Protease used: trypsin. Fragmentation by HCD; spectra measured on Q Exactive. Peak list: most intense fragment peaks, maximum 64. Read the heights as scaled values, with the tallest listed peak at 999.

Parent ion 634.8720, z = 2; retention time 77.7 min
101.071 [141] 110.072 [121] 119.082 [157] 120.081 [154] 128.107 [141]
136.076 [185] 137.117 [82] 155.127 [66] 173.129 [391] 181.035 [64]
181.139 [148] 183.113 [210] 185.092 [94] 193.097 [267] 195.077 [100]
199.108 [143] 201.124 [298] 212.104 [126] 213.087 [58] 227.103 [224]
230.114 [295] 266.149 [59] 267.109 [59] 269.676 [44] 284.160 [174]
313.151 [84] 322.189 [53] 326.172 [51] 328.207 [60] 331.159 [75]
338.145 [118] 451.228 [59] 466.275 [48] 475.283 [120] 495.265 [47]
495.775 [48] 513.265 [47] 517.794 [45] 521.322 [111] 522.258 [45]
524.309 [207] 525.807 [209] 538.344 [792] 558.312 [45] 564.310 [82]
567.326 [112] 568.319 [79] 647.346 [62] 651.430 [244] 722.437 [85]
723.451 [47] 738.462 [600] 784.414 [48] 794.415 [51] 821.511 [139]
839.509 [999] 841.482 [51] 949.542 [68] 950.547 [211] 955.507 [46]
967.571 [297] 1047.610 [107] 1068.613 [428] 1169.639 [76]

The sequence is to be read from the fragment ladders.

Given a precursor m/z of 634.8720 and a charge of 2+, the neutral mass equals 1267.729 Da.

The y series goes from the C-terminus, and its starting value is water plus a proton (19.018):
y1 181.139: +162.121 = R(+6.02)
y2 328.207: +147.068 = F
y4 538.344: +210.137 = a gap consistent with L/I + P
y5 651.430: +113.086 = L/I
y6 738.462: +87.032 = S
y7 839.509: +101.047 = T
y8 967.571: +128.062 = Q
y9 1068.613: +101.042 = T
MH+ minus the last y ion: 200.12 = a gap consistent with L/I + S, or T + V

These steps get as far as <gap 200.12>TQTSL<gap 210.137>FR[+6.0201], leaving the gaps open. Each L may be isoleucine.

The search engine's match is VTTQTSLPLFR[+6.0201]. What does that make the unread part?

200.12: VT, 200.116 by calculation
210.137: PL, 210.137 by calculation
The peptide's calculated mass is 1267.723 Da.

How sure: 0.99
Identified fragments: y1 = 181.14 | y2 = 328.21 | y4 = 538.34 | y5 = 651.43 | y6 = 738.46 | y7 = 839.51 | y8 = 967.57 | y9 = 1068.61 | b2 = 201.12 | y4-NH3 = 521.32 | y8-NH3 = 950.55 | y8-H2O 2+ = 475.28 | y9-H2O 2+ = 525.81 | b2-H2O = 183.11 | b3-H2O = 284.16 | b5-H2O = 513.27 | a2 = 173.13 | int(TQ-H2O) = 212.10 | int(TQ) = 230.11 | int(TTQ-H2O) = 313.15 | int(TTQ) = 331.16 | imm(Q) = 101.07 | imm(F) = 120.08